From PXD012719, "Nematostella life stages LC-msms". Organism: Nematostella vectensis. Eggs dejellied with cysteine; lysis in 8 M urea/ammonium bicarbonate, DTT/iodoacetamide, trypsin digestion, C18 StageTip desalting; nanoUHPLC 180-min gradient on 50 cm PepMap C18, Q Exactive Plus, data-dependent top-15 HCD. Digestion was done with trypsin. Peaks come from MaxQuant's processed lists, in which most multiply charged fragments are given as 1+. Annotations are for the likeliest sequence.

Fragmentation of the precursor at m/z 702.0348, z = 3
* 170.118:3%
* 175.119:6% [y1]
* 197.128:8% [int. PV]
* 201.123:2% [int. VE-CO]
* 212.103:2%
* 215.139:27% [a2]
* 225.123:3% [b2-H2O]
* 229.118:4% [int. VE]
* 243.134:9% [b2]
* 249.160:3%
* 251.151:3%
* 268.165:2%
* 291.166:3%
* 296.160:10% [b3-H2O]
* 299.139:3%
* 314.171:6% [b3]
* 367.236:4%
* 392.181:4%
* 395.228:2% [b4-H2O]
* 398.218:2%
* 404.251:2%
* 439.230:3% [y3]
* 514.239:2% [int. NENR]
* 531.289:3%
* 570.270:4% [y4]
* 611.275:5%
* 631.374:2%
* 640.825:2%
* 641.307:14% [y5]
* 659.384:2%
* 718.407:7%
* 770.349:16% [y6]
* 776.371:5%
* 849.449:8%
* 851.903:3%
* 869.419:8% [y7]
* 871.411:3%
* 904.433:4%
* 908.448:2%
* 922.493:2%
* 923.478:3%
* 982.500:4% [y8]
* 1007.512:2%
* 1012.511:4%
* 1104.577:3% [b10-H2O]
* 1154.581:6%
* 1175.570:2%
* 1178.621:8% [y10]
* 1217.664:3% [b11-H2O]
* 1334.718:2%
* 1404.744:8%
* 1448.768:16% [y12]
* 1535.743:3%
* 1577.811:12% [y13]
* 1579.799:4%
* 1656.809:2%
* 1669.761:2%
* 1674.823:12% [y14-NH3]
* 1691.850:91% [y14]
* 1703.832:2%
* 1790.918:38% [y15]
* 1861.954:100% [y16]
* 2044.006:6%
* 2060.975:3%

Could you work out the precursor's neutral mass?
(m/z − 1.00728) × 3 = 2103.083 Da.

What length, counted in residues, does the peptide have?
The peptide is 18 residues long.

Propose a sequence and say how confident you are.
EIAVNENRPVLVEAMTYR (prob. 0.99)

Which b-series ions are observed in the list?
b2 and b3.